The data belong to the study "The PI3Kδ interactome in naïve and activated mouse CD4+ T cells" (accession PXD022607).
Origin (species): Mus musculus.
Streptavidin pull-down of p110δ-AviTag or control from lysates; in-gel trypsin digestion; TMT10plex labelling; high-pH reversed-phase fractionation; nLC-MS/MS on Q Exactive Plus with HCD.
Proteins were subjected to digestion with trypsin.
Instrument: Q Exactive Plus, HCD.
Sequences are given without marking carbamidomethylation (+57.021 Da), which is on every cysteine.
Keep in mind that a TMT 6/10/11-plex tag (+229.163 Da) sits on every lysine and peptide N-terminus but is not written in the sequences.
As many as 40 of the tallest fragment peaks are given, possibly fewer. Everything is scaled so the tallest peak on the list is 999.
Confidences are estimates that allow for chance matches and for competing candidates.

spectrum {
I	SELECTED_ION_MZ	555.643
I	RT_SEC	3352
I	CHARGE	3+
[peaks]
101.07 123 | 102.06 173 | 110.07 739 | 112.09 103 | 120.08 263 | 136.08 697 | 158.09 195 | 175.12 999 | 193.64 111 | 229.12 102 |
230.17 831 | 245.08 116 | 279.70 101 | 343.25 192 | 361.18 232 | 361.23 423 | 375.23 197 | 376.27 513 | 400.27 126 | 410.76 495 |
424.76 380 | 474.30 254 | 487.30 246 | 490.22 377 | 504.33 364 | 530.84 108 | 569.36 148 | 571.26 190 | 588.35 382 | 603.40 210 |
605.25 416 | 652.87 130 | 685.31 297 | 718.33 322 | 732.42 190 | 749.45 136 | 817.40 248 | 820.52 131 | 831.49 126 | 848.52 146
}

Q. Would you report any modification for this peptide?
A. No modification to report.

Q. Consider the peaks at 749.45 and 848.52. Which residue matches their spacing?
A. Subtraction gives 99.07, which matches the residue mass of valine (V) (99.07).

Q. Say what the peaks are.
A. 102.06 = E immonium; 112.09 = R-NH3 immonium; 136.08 = Y immonium; 158.09 = y1-NH3; 175.12 = y1; 193.64 = b1 2+; 229.12 = int(LD); 230.17 = intact tag; 245.08 = int(DE); 361.18 = y3; 375.23 = b4 2+; 424.76 = b5 2+; 474.30 = b6 2+; 490.22 = y4; 530.84 = b7 2+; 569.36 = b3-NH3; 588.35 = b8 2+; 605.25 = y5; 652.87 = b9 2+; 718.33 = y6; 732.42 = b4-NH3; 749.45 = b4; 817.40 = y7; 820.52 = a5; 831.49 = b5-NH3; 848.52 = b5

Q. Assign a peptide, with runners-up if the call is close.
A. RVTYVVLDEADR, 0.99

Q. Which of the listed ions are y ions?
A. y1, y3, y4, y5, y6 and y7.